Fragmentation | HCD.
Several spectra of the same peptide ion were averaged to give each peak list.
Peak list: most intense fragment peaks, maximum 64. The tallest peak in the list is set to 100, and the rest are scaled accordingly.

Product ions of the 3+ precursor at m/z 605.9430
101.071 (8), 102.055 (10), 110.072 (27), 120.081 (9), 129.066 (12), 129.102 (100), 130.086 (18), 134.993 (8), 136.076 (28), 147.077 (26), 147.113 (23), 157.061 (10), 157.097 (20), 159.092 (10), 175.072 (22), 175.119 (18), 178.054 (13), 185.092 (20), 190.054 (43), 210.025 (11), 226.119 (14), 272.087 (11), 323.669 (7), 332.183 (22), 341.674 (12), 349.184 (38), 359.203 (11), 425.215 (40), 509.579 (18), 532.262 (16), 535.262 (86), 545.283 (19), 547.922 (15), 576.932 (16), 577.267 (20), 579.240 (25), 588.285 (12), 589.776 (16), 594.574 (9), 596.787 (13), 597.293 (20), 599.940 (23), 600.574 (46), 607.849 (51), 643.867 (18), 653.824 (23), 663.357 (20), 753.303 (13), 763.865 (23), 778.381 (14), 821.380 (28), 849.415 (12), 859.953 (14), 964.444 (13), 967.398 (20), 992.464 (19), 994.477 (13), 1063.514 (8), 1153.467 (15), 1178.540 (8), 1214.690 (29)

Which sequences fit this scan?
SSDGYKDVDADKWSSR 0.99

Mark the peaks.
mz,ion
136.076,imm(Y)
147.077,a2
157.061,b2-18
159.092,imm(W)
175.072,b2
175.119,y1
272.087,b3-18
323.669,y5-17^2+
332.183,y5^2+
349.184,y3
425.215,y7^2+
509.579,y13^3+
532.262,y9^2+
535.262,y4
547.922,y14^3+
576.932,y15^3+
577.267,y15^3+ iso1
589.776,y10^2+
599.940,prec-18^3+
653.824,y11^2+
663.357,y5
753.303,b7
763.865,y13^2+
778.381,y6
849.415,y7
964.444,y8
967.398,b9
1063.514,y9
1153.467,b11
1178.540,y10